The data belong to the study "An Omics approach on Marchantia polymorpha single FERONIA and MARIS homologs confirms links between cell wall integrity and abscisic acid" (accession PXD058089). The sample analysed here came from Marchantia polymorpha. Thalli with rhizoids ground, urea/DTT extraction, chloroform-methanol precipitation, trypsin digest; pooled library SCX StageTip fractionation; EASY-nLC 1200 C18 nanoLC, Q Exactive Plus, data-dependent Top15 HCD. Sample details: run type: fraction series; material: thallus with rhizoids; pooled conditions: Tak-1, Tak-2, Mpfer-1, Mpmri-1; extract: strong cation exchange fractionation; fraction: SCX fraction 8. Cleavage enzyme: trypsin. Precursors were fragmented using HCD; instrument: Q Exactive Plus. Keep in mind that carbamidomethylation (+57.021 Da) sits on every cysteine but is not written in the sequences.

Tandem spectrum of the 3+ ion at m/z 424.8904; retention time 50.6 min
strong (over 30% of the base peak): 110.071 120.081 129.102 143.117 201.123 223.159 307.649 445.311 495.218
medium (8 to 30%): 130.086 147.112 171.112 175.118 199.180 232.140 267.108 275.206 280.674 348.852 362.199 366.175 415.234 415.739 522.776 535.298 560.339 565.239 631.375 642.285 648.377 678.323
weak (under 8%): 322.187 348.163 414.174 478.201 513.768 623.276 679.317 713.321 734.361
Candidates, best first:
#1 DLHEFADGLKK (firm, 99%)
Modifications: none
Calculated monoisotopic mass: 1271.6510 Da
Explained intensity: 74%
Bond coverage: 8 of 10
Precursor neutral mass: 1271.649 Da
Annotation:
| m/z | ion |
|---|---|
| 129.10 | y1-H2O |
| 201.12 | a2 |
| 143.12 | internal GL-CO |
| 223.16 | y4 2+ |
| 110.07 | immonium H |
| 495.22 | b4 |
| 445.31 | y4 |
| 120.08 | immonium F |
| 560.34 | y5 |
| 642.29 | b5 |
| 366.18 | b3 |
| 522.78 | y9 2+ |
| 275.21 | y2 |
| 147.11 | y1 |
| 267.11 | internal HE |
| 171.11 | internal GL |
| 280.67 | y5 2+ |
| 631.38 | y6 |
| 130.09 | y1-NH3 |
| 348.85 | y9 3+ |
| 414.17 | internal HEF |
| 713.32 | b6 |
| 348.16 | b3-H2O |
| 513.77 | y9-H2O 2+ |